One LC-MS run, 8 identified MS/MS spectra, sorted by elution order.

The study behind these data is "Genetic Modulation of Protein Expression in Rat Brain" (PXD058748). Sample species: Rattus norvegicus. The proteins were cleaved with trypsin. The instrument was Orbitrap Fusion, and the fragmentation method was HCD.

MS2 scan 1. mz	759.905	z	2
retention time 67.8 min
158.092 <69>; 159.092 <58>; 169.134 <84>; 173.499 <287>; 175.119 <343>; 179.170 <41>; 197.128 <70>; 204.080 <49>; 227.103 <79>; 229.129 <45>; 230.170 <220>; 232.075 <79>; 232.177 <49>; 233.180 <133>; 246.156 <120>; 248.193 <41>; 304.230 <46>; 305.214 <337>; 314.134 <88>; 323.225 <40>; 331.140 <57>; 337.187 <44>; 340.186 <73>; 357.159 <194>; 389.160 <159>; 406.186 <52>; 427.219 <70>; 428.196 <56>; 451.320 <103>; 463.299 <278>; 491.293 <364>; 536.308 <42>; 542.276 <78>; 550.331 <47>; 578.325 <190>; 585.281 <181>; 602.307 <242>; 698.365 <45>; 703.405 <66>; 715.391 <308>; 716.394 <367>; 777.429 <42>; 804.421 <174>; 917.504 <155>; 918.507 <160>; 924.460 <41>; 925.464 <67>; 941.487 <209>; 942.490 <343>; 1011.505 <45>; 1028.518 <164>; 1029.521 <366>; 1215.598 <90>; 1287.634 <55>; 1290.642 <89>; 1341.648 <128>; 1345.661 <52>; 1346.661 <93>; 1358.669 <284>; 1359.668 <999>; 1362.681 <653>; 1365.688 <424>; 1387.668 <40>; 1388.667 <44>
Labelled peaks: y1-NH3 (158.09) | imm W (159.09) | y1 (175.12) | y2-NH3 (229.13) | y2 (246.16) | cleaved tag (305.21) | internal-SPE (314.13) | internal-PEL (340.19) | internal-PVC[Carbamidomethyl] (357.16) | y3-NH3 (389.16) | y3 (406.19) | internal-SPEL (427.22) | internal-PVC[Carbamidomethyl]A (428.20) | a1 (463.30) | b1 (491.29) | internal-PELPV (536.31) | a2 (550.33) | b2 (578.33) | y5-NH3 (585.28) | y5 (602.31) | y6-NH3 (698.37) | y6 (715.39) | b4 (804.42) | b5 (917.50) | b5 iso1 (918.51) | y8-NH3 (924.46) | y8 (941.49) | y9 (1028.52)
Best hit: [TMTpro]-WSPELPVC[Carbamidomethyl]AR
Est. probability: 99%
Other possibilities: none

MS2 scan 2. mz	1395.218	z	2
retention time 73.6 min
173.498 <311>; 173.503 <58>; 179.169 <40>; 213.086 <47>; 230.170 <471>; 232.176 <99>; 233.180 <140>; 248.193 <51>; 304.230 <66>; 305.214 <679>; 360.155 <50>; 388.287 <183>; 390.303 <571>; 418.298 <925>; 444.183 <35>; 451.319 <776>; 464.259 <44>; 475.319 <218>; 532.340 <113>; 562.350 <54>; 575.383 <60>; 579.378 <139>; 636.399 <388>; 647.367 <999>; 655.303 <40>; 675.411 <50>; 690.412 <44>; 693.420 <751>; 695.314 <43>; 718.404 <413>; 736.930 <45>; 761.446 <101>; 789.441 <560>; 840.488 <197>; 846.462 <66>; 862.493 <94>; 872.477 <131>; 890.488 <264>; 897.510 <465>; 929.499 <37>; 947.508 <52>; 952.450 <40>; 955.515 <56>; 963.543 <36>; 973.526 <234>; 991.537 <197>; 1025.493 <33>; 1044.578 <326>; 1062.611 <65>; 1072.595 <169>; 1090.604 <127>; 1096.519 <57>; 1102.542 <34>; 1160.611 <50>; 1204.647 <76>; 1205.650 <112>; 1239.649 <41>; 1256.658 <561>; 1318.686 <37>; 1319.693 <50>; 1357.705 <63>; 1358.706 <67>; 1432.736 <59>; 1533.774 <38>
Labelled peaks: internal-PD (213.09) | cleaved tag (305.21) | internal-PDF (360.16) | a1 (390.30) | b1 (418.30) | internal-NNNT (444.18) | y1 (451.32) | b2 (475.32) | b3 (532.34) | y2-NH3 (562.35) | y2 (579.38) | y3 (636.40) | b4 (647.37) | y4-H2O (675.41) | a5 (690.41) | y4 (693.42) | b5 (718.40) | a6 (761.45) | b6 (789.44) | y5 (840.49) | a7 (862.49) | b7-H2O (872.48) | b7 (890.49) | y6 (897.51) | a8 (963.54) | b8-H2O (973.53) | b8 (991.54) | y7 (1044.58) | a9 (1062.61) | b9-H2O (1072.60) | b9 (1090.60) | b10 (1204.65) | b10 iso1 (1205.65) | y9 (1256.66) | b11 (1318.69) | b11 iso1 (1319.69) | y10 (1357.71) | y10 iso1 (1358.71) | b12 (1432.74) | b13 (1533.77)
Best hit: [TMTpro]-IGGDAATTVNNNTPDFGFGGQK[TMTpro]
Est. probability: 99%
Other possibilities: none

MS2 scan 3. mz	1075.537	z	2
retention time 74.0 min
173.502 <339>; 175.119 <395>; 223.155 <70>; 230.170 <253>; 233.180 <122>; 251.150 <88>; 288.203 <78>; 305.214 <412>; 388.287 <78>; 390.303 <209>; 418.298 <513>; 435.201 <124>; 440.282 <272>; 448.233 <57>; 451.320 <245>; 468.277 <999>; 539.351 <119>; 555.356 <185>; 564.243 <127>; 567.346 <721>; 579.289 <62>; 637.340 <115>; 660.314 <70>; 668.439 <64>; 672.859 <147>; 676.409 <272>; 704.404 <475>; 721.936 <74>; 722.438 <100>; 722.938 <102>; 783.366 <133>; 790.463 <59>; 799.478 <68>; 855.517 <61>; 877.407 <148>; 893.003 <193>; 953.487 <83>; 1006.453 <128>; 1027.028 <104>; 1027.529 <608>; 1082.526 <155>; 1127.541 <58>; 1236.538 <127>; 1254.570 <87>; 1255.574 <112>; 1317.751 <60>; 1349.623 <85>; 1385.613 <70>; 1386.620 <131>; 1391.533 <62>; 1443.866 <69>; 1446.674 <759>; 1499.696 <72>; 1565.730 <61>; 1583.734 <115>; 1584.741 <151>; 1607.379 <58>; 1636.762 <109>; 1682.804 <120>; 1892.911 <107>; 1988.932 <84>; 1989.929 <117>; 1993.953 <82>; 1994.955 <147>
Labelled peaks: y1 (175.12) | cleaved tag (305.21) | y3 (435.20) | a1 (440.28) | b1 (468.28) | a2 (539.35) | y4 (564.24) | b2 (567.35) | b8++ (637.34) | b9++ (672.86) | a3 (676.41) | b3 (704.40) | y13-H2O++ (783.37) | y7 (877.41) | y8 (1006.45) | y10 (1236.54) | y11 (1349.62) | y12 (1446.67) | y13-H2O (1565.73) | y13 (1583.73) | y13 iso1 (1584.74) | y14 (1682.80)
Best hit: [TMTpro]-YVHPLTEEAIEEMER
Est. probability: 99%
Other possibilities: none

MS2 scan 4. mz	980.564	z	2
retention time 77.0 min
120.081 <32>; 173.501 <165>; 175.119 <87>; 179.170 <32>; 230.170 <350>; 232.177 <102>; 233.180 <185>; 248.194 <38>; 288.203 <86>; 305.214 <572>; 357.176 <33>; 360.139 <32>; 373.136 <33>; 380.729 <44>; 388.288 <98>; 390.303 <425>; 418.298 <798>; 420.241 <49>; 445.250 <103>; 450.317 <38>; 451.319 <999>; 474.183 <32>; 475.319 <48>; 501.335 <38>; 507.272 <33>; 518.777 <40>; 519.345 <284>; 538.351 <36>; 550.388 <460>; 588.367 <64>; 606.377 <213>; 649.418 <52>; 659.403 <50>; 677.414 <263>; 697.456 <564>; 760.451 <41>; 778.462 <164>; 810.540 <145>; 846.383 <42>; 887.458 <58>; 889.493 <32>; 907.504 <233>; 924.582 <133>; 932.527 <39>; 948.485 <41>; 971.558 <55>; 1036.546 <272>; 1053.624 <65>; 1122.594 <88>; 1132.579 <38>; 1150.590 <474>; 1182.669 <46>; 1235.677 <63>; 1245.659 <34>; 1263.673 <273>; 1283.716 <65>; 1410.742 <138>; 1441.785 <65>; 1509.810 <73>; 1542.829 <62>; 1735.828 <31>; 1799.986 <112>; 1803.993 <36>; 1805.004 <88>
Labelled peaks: imm F (120.08) | cleaved tag (305.21) | internal-ENI (357.18) | internal-TEE (360.14) | internal-EEN (373.14) | a1 (390.30) | b1 (418.30) | y1 (451.32) | internal-TEEN (474.18) | b2-H2O (501.34) | b2 (519.35) | y2 (550.39) | b3-H2O (588.37) | b3 (606.38) | a4 (649.42) | b4-H2O (659.40) | b4 (677.41) | y3 (697.46) | b5-H2O (760.45) | b5 (778.46) | y4 (810.54) | b6-H2O (889.49) | b6 (907.50) | y5 (924.58) | parent-H2O++ (971.56) | b7 (1036.55) | y6 (1053.62) | a8 (1122.59) | b8-H2O (1132.58) | b8 (1150.59) | y7 (1182.67) | a9 (1235.68) | b9-H2O (1245.66) | b9 (1263.67) | y8 (1283.72) | b10 (1410.74) | y10 (1441.79) | b11 (1509.81) | y11 (1542.83)
Best hit: [TMTpro]-ITSATEENIFVK[TMTpro]
Est. probability: 99%
Other possibilities: none

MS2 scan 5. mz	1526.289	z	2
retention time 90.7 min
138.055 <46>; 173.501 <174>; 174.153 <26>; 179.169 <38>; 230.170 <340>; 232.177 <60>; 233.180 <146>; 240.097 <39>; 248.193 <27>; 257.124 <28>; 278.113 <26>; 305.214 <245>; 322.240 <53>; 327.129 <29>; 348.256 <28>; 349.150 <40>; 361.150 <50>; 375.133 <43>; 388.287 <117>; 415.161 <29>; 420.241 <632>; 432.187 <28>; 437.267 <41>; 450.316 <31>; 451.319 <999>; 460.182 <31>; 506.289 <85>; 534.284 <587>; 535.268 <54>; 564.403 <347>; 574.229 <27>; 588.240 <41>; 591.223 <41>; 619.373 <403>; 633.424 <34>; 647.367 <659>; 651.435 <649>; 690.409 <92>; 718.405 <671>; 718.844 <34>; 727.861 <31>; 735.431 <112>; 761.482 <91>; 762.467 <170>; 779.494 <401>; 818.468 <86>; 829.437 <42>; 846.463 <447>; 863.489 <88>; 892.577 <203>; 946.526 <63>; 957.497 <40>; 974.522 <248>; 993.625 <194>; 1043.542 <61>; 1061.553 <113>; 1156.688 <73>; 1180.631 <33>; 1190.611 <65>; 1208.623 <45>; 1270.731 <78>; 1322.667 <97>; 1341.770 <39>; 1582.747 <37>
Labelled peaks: internal-QQ (257.12) | internal-NY (278.11) | cleaved tag (305.21) | internal-SFN (349.15) | internal-NME (375.13) | b1 (420.24) | y1 (451.32) | internal-MEQA (460.18) | a2 (506.29) | b2 (534.28) | y2 (564.40) | a3 (619.37) | y3-H2O (633.42) | b3 (647.37) | y3 (651.44) | a4 (690.41) | b4 (718.41) | y4-H2O (761.48) | y4-NH3 (762.47) | y4 (779.49) | a5 (818.47) | b5-NH3 (829.44) | b5 (846.46) | y5 (892.58) | a6 (946.53) | b6-NH3 (957.50) | b6 (974.52) | y6 (993.63) | b7-H2O (1043.54) | b7 (1061.55) | y7 (1156.69) | a8 (1180.63) | b8-H2O (1190.61) | b8 (1208.62) | y8 (1270.73) | b9 (1322.67) | y9 (1341.77) | b11 (1582.75)
Best hit: [TMTpro]-DNLAQQSFNMEQANYTIQSLK[TMTpro]
Est. probability: 99%
Other possibilities: none

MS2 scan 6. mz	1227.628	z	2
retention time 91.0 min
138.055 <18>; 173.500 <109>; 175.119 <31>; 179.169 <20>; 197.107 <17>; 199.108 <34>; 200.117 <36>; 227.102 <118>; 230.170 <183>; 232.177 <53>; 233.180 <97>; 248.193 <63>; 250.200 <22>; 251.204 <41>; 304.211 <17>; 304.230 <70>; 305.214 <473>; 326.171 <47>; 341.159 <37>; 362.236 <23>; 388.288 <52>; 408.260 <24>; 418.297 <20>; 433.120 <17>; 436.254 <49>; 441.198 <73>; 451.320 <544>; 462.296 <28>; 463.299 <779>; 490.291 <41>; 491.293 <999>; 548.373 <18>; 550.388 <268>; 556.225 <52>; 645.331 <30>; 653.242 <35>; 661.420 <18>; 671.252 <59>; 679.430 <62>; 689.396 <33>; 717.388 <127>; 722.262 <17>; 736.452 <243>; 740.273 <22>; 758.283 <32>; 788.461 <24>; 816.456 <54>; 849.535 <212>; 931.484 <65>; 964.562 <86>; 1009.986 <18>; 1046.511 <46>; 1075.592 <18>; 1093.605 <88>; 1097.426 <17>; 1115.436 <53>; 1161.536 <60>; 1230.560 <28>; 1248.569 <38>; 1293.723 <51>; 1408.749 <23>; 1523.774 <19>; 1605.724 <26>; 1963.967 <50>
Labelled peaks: internal-PE-CO (199.11) | internal-PE (227.10) | cleaved tag (305.21) | internal-PEV (326.17) | internal-DDDS (433.12) | internal-PEVD (441.20) | y1 (451.32) | a1 (463.30) | b1 (491.29) | y2 (550.39) | internal-PEVDD (556.23) | y3-H2O (661.42) | internal-PEVDDD (671.25) | y3 (679.43) | a3 (689.40) | b3 (717.39) | y4 (736.45) | a4 (788.46) | b4 (816.46) | y5 (849.54) | b5 (931.48) | y6 (964.56) | b6 (1046.51) | y7-H2O (1075.59) | y7 (1093.61) | b7 (1161.54) | b8-H2O (1230.56) | b8 (1248.57) | y9 (1293.72) | y10 (1408.75) | y11 (1523.77) | b11 (1605.72) | y15 (1963.97)
Best hit: [TMTpro]-WPEVDDDSIEDLGEVK[TMTpro]
Est. probability: 99%
Other possibilities: none

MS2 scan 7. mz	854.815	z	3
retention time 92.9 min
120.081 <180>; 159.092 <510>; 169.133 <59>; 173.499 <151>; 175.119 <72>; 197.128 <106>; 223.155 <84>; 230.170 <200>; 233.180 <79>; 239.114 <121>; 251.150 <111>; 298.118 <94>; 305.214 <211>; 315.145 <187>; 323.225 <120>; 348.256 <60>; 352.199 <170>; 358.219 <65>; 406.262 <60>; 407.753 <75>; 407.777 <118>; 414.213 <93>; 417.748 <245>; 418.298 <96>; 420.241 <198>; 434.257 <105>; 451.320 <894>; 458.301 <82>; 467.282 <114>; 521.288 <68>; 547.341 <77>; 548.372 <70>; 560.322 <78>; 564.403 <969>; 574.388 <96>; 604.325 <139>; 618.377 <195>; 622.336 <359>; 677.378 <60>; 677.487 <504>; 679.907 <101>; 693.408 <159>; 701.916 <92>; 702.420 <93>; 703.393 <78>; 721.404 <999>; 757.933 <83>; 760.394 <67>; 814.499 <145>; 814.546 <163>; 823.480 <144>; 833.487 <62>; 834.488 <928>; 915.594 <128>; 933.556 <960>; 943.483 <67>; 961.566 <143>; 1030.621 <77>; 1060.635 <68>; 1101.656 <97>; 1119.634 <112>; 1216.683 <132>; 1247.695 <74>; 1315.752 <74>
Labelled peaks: imm W (159.09) | internal-HL-CO (223.16) | internal-TH (239.11) | internal-HL (251.15) | cleaved tag (305.21) | internal-WQ (315.15) | internal-THL (352.20) | y4++ (407.78) | internal-VWQ (414.21) | b1 (420.24) | y1 (451.32) | y5++ (458.30) | b2 (521.29) | y2 (564.40) | b3-H2O (604.33) | b3 (622.34) | y3 (677.49) | a4 (693.41) | b4-H2O (703.39) | b4 (721.40) | y4 (814.55) | b5 (834.49) | y5 (915.59) | b6 (933.56) | b14++ (943.48) | y6 (1030.62) | y7 (1101.66) | b7 (1119.63) | y8 (1216.68) | b8 (1247.70) | y9 (1315.75)
Best hit: [TMTpro]-DTTVIVWQVDADTHLLK[TMTpro]
Est. probability: 99%
Other possibilities: none

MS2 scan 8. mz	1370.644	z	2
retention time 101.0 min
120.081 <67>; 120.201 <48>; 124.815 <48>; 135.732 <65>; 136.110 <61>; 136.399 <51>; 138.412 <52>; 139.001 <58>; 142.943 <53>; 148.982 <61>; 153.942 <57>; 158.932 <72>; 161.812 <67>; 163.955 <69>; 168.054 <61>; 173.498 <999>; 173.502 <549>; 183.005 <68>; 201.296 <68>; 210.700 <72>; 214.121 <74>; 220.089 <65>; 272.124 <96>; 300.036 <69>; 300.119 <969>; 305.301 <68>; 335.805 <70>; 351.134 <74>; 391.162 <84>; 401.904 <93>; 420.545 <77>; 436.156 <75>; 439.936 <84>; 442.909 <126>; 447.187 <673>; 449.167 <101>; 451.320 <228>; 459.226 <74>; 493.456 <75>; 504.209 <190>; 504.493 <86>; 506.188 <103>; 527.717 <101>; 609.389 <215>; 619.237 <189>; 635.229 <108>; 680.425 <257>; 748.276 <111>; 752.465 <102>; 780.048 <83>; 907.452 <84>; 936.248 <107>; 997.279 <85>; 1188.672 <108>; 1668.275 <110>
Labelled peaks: imm F (120.08) | a3 (272.12) | b3 (300.12) | internal-DAFG (391.16) | b4 (447.19) | internal-FGDE (449.17) | y1 (451.32) | b5 (504.21) | y3 (609.39) | b6 (619.24) | y4 (680.43) | b7 (748.28)
Best hit: [Acetyl]-ADAFGDELFSVFEDDSTTAAGTK[TMTpro]
Est. probability: 90%
Other possibilities: none